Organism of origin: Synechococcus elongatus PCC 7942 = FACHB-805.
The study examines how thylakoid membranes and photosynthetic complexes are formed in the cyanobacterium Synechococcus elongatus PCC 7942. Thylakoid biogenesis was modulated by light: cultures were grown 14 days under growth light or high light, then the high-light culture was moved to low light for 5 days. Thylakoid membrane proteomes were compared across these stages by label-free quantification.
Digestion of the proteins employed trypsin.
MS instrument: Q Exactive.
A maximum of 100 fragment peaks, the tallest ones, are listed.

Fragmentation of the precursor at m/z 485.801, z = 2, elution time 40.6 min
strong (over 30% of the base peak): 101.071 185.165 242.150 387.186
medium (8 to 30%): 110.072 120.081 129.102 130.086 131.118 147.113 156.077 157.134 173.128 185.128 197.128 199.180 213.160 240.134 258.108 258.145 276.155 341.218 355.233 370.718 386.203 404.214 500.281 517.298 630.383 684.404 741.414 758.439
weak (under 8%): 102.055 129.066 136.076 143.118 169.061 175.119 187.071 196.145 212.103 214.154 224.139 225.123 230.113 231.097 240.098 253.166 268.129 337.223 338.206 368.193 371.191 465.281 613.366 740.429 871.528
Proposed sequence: VLQLIQEK
Chance of being right: 99%
Next best: nothing close
Mods: none
Chemical formula: C44H79N11O13
Calculated monoisotopic mass: 969.5859 Da
Peptide ends: one end was not made by the enzyme
Order taken from the database: none
Marked peaks: 101.07 imm(Q) | 102.06 imm(E) | 129.10 y1-H2O | 130.09 y1-NH3 | 147.11 y1 | 185.17 a2 | 213.16 b2 | 214.15 LQ-CO internal | 230.11 QE-CO internal | 240.10 QE-H2O internal | 242.15 LQ internal | 258.11 QE internal | 258.15 y2-H2O | 276.16 y2 | 341.22 b3 | 355.23 LQL internal | 370.72 y6-H2O(2+) | 371.19 IQE internal | 386.20 y3-H2O | 387.19 y3-NH3 | 404.21 y3 | 517.30 y4 | 630.38 y5 | 740.43 y6-H2O | 741.41 y6-NH3 | 758.44 y6 | 871.53 y7